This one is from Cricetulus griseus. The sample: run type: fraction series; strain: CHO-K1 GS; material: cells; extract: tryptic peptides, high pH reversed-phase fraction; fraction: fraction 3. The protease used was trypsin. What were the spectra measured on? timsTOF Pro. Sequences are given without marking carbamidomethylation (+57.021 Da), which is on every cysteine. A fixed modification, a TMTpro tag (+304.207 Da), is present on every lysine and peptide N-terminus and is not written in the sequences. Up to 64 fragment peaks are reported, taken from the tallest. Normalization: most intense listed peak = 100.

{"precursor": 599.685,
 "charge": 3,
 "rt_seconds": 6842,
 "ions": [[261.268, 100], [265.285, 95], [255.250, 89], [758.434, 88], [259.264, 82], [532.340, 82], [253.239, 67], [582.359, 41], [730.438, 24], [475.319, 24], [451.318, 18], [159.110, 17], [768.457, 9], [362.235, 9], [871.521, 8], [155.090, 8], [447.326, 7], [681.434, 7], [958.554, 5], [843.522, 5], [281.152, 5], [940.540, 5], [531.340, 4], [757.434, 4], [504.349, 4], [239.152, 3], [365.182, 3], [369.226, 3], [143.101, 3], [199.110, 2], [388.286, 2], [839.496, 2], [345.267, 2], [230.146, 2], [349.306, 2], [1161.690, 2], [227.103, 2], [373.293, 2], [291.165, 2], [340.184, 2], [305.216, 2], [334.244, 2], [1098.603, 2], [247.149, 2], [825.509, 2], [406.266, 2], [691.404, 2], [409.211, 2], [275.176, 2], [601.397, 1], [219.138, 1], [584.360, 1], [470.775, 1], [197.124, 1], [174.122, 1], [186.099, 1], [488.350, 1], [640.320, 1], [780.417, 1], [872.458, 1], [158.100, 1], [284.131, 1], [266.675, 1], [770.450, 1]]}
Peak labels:
y1: 451.32
y2: 582.36
y3: 681.43
y4: 768.46
y5: 839.50
b1: 362.24
b2: 475.32
b3: 532.34
b5: 758.43
b6: 871.52
b7: 958.55
b7-H2O: 940.54
b9-H2O: 1098.60
a1: 334.24
a2: 447.33
a3: 504.35
a5: 730.44
a6: 843.52
int. PEI: 340.18
whole tag: 305.22
Peptide candidates:
#1 GIGPEISASVMK: 99%
Modifications: only the fixed ones; Formula: C67[13C]14H139N15[15N]4O23S; Calculated monoisotopic mass: 1796.0363 Da; Share of listed intensity explained: 39%; Bonds covered: 10 of 11; Precursor neutral mass: 1796.033 Da; Peptide ends: one end was not made by the enzyme; Stretches of unproven order: P4-E5